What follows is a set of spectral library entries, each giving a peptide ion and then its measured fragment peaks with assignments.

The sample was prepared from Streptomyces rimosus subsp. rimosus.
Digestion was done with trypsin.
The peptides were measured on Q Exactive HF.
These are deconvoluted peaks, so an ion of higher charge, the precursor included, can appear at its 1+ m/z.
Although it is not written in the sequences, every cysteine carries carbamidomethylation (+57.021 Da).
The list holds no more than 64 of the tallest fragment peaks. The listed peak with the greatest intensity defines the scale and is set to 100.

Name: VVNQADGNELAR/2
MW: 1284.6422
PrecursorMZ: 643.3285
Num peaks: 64
101.072 7 immonium Q
110.072 18
115.051 3
129.103 12
130.086 4
132.077 27
136.075 3
147.113 8
158.092 4 y1-NH3
166.061 8
171.150 67 a2
175.120 22 y1
178.134 3
186.124 4 internal VN-CO
191.081 6
199.144 36 b2
204.135 4
209.056 4
209.103 3
214.119 18 internal VN
223.108 5
223.155 4
226.083 16
234.124 4
243.109 35 internal NQ
246.157 13 y2
251.150 20
272.172 7
280.093 4
297.120 4
313.186 11 b3
314.146 8 internal NQA
317.219 10
327.203 17
330.215 7
342.177 3 internal VNQ
359.240 11 y3
430.303 5
488.281 7 y4
526.743 14
584.291 4
586.272 10
602.328 5 y5
615.341 3
659.347 60 y6
757.349 3 y7-NH3
761.375 4
774.376 81 y7
845.412 100 y8
955.461 14 y9-H2O
956.445 11 y9-NH3
963.451 4
973.468 25 y9
983.460 3
1034.485 9
1035.475 5
1036.439 5
1052.471 7
1053.468 10
1070.479 12 y10-NH3
1071.496 6
1087.517 63 y10
1197.550 6
1285.645 31 p
Assignment confidence: 0.99